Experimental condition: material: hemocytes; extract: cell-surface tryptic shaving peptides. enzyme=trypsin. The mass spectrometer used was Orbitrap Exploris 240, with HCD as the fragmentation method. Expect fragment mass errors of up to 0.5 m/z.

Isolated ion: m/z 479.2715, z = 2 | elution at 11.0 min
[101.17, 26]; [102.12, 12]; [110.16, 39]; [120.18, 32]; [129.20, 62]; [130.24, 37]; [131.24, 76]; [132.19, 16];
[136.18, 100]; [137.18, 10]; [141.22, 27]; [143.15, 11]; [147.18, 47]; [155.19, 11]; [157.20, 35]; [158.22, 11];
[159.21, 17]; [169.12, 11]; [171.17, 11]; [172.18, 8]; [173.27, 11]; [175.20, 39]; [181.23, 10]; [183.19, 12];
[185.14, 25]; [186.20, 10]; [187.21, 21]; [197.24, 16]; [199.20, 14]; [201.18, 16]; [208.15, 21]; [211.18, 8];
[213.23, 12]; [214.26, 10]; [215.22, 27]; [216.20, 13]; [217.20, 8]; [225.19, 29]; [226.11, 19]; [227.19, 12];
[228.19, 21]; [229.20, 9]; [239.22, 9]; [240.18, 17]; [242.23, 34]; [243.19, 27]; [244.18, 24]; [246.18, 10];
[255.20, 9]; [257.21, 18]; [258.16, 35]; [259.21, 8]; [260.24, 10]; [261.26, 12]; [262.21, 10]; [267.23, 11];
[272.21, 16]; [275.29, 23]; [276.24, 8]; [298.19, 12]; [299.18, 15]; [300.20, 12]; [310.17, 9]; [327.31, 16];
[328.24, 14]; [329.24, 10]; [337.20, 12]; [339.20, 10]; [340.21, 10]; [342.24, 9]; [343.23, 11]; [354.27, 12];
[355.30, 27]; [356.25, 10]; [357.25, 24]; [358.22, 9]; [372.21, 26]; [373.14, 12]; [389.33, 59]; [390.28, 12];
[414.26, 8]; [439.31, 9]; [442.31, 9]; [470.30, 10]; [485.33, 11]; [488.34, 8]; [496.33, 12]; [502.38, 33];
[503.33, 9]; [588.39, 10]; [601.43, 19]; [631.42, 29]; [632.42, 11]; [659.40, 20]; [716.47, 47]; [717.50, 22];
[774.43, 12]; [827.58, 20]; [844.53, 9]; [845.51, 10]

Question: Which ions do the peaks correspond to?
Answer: 147.18 y1 | 275.29 y2 | 389.33 y3 | 502.38 y4 | 601.43 y5 | 716.47 y6 | 844.53 y7 | 242.23 b2 | 357.25 b3 | 129.20 y1-18 | 257.21 y2-18 | 258.16 y2-17 | 372.21 y3-17 | 225.19 b2-17 | 339.20 b3-18 | 340.21 b3-17 | 439.31 b4-17 | 470.30 p-18(2+) | 358.22 b3+i | 390.28 y3+i | 503.33 y4+i | 717.50 y6+i

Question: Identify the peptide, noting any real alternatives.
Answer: LQDVINQK (very high, 99%)

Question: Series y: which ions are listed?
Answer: y1, y2, y3, y4, y5, y6 and y7.

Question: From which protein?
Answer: Protein dj-1beta (LOC551882, A0A7M7GPV3), residues 94 to 101.